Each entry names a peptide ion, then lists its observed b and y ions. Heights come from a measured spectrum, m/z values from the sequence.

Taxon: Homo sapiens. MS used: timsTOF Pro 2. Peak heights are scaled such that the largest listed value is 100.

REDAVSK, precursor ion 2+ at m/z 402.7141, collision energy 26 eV
{234.145, 19%} y2|{286.151, 4%} b2|{333.213, 15%} y3|{401.178, 64%} b3|{404.250, 4%} y4|{472.215, 100%} b4|
{571.283, 78%} b5|{658.315, 34%} b6

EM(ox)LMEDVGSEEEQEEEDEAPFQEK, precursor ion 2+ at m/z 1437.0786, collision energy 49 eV
{276.155, 50%} y2|{277.085, 43%} b2|{390.169, 45%} b3|{404.214, 35%} y3|{521.210, 13%} b4|{648.335, 100%} y5|
{650.252, 25%} b5|{719.372, 48%} y6|{765.279, 11%} b6|{848.415, 20%} y7|{864.348, 60%} b7|{921.369, 42%} b8|
{963.442, 10%} y8|{1092.484, 10%} y9|{1221.527, 49%} y10|{1350.570, 23%} y11

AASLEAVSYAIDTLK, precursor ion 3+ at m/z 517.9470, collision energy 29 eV
{230.114, 48%} b3|{343.198, 27%} b4|{361.245, 22%} y3|{472.240, 30%} b5|{476.271, 100%} y4|{543.277, 10%} b6|
{589.356, 35%} y5|{642.346, 23%} b7|{660.393, 40%} y6|{729.378, 35%} b8|{823.456, 21%} y7|{892.441, 24%} b9|
{910.488, 51%} y8

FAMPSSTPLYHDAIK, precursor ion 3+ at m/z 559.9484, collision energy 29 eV
{219.113, 88%} b2|{260.197, 27%} y2|{331.234, 39%} y3|{350.153, 23%} b3|{446.261, 9%} y4|{478.764, 65%} y8++|
{529.287, 57%} y9++|{572.803, 35%} y10++|{583.320, 50%} y5|{616.320, 47%} y11++|{664.846, 100%} y12++|{722.318, 21%} b7|
{730.366, 19%} y13++|{746.383, 61%} y6|{765.885, 35%} y14++|{766.366, 51%} b14++|{859.467, 42%} y7|{956.520, 42%} y8|
{1057.568, 12%} y9|{1144.600, 10%} y10|{1231.632, 35%} y11|{1328.684, 19%} y12